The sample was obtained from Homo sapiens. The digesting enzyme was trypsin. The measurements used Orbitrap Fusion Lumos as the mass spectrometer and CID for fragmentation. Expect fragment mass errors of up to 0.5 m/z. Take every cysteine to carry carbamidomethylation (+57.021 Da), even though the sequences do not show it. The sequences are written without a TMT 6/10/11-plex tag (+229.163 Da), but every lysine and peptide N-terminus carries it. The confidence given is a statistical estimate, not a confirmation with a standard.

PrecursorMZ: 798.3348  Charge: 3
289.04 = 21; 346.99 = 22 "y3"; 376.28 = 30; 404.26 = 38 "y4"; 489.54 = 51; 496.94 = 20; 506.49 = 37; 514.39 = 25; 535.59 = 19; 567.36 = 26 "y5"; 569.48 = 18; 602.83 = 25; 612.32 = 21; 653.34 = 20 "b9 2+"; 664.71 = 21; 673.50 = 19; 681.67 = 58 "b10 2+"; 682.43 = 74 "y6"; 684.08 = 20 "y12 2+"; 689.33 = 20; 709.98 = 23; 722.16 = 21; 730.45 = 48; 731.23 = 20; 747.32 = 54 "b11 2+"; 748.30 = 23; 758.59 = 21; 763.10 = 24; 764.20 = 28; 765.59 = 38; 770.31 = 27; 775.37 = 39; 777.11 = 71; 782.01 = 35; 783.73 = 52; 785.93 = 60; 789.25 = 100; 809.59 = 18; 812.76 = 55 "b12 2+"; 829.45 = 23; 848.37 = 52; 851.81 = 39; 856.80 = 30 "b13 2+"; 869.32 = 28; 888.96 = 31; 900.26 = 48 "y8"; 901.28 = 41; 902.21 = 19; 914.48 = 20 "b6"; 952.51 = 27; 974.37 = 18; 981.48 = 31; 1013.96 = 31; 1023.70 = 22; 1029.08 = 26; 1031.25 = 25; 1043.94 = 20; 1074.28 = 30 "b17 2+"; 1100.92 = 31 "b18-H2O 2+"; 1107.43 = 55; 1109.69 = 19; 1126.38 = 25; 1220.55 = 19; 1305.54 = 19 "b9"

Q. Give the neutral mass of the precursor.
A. It comes to 2391.983 Da, via (m/z − 1.00728) × 3.

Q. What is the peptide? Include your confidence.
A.
* SM(+15.99)GYDDLDYGMMSDYGTAR [95%]